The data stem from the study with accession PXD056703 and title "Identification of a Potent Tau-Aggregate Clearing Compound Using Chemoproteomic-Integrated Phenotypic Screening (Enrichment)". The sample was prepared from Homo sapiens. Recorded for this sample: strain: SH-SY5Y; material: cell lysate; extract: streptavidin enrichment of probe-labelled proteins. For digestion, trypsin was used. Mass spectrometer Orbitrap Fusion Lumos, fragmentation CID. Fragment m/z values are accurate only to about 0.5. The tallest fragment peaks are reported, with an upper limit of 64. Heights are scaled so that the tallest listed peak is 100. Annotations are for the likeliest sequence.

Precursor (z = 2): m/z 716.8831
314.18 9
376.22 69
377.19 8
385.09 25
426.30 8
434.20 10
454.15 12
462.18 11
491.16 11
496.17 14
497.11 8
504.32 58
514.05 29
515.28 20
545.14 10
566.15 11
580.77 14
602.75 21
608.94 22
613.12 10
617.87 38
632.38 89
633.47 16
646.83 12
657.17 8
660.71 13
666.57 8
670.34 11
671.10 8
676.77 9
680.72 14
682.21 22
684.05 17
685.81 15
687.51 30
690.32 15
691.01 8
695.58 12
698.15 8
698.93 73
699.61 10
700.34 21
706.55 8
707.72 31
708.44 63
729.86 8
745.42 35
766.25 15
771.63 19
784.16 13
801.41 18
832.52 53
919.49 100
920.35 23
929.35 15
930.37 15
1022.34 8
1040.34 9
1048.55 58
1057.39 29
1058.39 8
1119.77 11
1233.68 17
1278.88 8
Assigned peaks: {"y1 +K[TMT6plex]": 376.22, "y2 +Q": 504.32, "y3 +Q": 632.38, "y4 +L": 745.42, "y5 +S": 832.52, "y6 +S": 919.49, "y7 +E": 1048.55, "y9 +NA": 1233.68, "b3 +AQN": 314.18, "b4 +A": 385.09, "b5 +E": 514.05, "b8 +SSL": 801.41, "b9 +Q": 929.35, "b10 +Q": 1057.39, "b5-H2O": 496.17, "b10-NH3": 1040.34, "p-H2O^2+": 707.72, "y1 iso1": 377.19, "y3 iso1": 633.47, "y6 iso1": 920.35, "b10 iso1": 1058.39}
Possible sequences:
#1 AQNAESSLQQK[TMT6plex] (confidence 99%)
PTMs: a TMT 6/10/11-plex tag on K11; Error: -0.3 ppm; Explained intensity: 51%; Bond coverage: 9 of 10; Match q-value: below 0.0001; Taxon: Homo sapiens; Measured neutral mass: 1431.752 Da; Stretches of unproven order: A1-Q2